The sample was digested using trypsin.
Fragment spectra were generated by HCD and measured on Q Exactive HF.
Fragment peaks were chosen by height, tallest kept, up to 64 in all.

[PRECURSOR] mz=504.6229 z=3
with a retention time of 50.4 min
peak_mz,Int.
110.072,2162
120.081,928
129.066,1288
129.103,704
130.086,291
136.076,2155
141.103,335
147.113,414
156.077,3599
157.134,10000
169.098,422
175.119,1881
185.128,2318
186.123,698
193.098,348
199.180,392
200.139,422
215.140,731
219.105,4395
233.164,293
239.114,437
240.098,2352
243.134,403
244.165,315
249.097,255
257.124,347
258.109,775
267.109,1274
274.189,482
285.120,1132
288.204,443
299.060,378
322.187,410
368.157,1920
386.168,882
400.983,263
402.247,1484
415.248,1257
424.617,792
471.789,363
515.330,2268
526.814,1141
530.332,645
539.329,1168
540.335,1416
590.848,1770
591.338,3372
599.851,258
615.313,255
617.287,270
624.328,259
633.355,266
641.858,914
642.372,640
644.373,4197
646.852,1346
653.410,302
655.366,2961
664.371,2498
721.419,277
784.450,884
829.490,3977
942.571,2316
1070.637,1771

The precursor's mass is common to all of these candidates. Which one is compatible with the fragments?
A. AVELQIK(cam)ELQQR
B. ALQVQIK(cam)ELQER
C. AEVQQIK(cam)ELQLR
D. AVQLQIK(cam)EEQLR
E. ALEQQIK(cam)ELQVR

ALEQQIK(cam)ELQVR (E).

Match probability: 90%
Peak annotations: 157.13: a2+ | 644.37: y5+ | 829.49: y6+ | 591.34: y9-NH3++ | 655.37: y10-H2O++ | 664.37: y10++ | 240.10: internal-EQ-H2O | 185.13: b2+ | 942.57: y7+ | 515.33: y4+ | 368.16: internal-EQQ-H2O | 175.12: y1+ | 1070.64: y8+ | 590.85: y9-H2O++ | 402.25: y3+ | 415.25: y6++ | 526.81: y8-H2O++ | 386.17: internal-EQQ | 258.11: internal-EQ | 215.14: internal-LE-CO | 274.19: y2+ | 243.13: internal-LE | 471.79: y7++ | 257.12: internal-QQ | 599.85: y9++